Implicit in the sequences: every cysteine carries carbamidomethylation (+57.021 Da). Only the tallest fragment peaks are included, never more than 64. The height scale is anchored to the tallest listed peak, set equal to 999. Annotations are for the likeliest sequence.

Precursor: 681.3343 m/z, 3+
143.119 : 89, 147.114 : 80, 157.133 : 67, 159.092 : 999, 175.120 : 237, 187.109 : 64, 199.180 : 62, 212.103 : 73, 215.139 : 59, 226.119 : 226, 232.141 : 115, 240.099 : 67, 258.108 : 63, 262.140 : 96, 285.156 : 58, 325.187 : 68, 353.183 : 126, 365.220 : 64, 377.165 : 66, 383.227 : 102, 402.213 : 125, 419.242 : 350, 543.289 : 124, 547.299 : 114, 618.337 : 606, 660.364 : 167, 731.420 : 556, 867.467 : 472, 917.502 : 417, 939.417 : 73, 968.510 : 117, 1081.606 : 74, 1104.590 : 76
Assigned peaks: y1 (175.120) | y3 (419.242) | y4 (547.299) | y5 (618.337) | y6 (731.420) | y7 (917.502) | b8 (939.417) | y3-NH3 (402.213) | internal-PQ (226.119) | immonium W (159.092)
Putative IDs:
- YSTNTFPQWWLAQPFR - very likely, 90%
PTMs: none
Chemical formula: C99H132N24O24
Calculated monoisotopic mass: 2040.9846 Da
Precursor error: -1.7 ppm
Bonds covered: 7 of 15
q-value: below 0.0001
Source protein: Glutamate synthase [NADPH] large chain (Pden_0488, A1AZA6)
Species: Paracoccus denitrificans
Residues the ladder does not order: Y1-Q8, P14-F15

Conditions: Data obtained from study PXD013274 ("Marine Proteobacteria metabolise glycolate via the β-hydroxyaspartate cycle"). The sample was sourced from Paracoccus denitrificans PD1222. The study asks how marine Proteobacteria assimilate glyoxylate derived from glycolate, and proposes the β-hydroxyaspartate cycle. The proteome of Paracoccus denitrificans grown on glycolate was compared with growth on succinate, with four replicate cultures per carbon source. Experimental condition: strain: PD1222; material: cells; time: mid-exponential phase; extract: SDS lysate, tryptic peptides (SP3). The enzyme used for digestion was trypsin. MS instrument: Q Exactive.